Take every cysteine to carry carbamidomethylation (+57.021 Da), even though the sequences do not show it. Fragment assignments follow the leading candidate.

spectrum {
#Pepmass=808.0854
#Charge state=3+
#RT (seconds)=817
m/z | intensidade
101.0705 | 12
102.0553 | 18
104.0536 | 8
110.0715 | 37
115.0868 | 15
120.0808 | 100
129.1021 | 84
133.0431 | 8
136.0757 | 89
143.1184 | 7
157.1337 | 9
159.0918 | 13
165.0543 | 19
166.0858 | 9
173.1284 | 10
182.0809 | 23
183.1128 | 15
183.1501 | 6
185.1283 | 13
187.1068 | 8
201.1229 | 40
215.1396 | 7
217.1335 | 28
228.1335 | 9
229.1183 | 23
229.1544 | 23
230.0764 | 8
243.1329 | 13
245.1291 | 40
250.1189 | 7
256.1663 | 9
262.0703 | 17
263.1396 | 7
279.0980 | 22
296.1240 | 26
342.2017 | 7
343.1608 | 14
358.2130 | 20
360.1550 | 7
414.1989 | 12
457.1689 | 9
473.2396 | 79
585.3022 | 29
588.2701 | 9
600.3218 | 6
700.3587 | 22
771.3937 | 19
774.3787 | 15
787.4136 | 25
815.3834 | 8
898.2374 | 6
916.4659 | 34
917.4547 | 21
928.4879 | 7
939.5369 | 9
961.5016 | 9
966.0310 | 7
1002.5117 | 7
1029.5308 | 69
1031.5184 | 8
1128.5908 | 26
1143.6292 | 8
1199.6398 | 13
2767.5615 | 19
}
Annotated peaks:
y1: 182.0809
y2: 296.1240
b3: 256.1663
b8: 787.4136
b9: 916.4659
b10: 1029.5308
b11: 1128.5908
b12: 1199.6398
b12^2: 600.3218
b15^2: 771.3937
y2-NH3: 279.0980
a2: 115.0868
internal VEI: 342.2017
internal IND: 343.1608
internal PFI: 358.2130
internal DPF: 360.1550
internal AIND: 414.1989
internal DPFI: 473.2396
imm(E): 102.0553
imm(F): 120.0808
imm(C(cam)): 133.0431
imm(Y): 136.0757
Suggested sequence: AAICSGKVEIVAINDPFIDLNY (very likely)
PTMs: only the fixed ones
Monoisotopic mass: 2421.2250 Da
Matched intensity: 49%
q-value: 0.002
Measured neutral mass: 2421.234 Da
Stretches of unproven order: A1-I3, C4-V8, I13-D15, P16-L20

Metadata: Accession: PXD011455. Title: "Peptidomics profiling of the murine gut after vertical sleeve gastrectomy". The biological material was derived from Mus musculus. Recorded for this sample: extract: 80% acetonitrile supernatant, HLB solid phase extraction, reduced and alkylated peptides. The experiment did not involve protease digestion of the sample. Analysis was carried out on Q Exactive.